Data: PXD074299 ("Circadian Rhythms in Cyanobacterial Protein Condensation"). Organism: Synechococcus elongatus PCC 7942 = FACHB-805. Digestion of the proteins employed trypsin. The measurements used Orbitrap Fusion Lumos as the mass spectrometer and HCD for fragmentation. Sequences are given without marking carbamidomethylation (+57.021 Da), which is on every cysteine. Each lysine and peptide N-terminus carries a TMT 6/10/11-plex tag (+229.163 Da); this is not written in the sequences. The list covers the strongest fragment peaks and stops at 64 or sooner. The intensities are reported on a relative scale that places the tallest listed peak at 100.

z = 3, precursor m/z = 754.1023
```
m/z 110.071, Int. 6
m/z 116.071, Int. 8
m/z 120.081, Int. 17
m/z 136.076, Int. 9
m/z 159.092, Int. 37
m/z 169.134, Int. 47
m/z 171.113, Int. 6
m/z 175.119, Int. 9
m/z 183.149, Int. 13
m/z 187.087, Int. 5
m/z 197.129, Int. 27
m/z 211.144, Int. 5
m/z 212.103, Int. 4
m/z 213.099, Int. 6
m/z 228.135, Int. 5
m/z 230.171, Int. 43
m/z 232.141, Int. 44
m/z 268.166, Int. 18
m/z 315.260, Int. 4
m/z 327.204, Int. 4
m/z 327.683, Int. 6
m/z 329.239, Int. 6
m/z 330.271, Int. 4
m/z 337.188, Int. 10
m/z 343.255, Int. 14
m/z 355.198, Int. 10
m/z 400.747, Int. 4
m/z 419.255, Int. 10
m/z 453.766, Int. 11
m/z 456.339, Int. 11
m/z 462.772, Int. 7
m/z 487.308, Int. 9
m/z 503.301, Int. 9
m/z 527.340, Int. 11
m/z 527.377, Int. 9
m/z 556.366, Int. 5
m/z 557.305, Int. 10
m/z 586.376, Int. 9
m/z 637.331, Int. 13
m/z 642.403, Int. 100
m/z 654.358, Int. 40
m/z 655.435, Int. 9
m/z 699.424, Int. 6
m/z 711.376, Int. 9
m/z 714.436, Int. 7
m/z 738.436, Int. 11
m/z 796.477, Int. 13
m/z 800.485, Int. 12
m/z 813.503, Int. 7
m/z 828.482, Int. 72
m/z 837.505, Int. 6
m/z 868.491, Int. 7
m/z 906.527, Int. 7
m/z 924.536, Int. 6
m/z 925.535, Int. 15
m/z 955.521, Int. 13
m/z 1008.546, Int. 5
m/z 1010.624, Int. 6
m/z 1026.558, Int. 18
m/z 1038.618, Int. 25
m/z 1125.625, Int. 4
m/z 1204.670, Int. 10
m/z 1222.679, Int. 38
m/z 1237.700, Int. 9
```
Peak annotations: b4 642.40, b5 828.48, internal-PV-CO 169.13, y2 232.14, intact tag 230.17, y6 654.36, y12 1222.68, imm(W) 159.09, internal-PV 197.13, b7 1038.62, internal-PVA 268.17, y10 1026.56, b6 925.54, b1 343.26, y9 955.52, y6-NH3 637.33, internal-PI-CO 183.15, a5 800.49, b2 456.34, y12-H2O 1204.67, y5 557.31, internal-PVAS 355.20, y1 175.12, b3 527.38, y8 868.49, a7 1010.62, y6++ 327.68, internal-VA 171.11, y10-H2O 1008.55, internal-PI 211.14, a1 315.26, y11 1125.63
Matches:
1. LLADWPIPVASLTPPLN(deam)GR, near certain
Chemical formula: C103[13C]4H171N24[15N]O28
Calculated mass: 2259.2830 Da
Precursor error: +0.9 ppm
Explained intensity: 73%
Backbone bonds with an ion: 15 of 18
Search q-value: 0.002
Measured neutral mass: 2259.285 Da
Order not shown by the fragments: L12-T13, P15-N17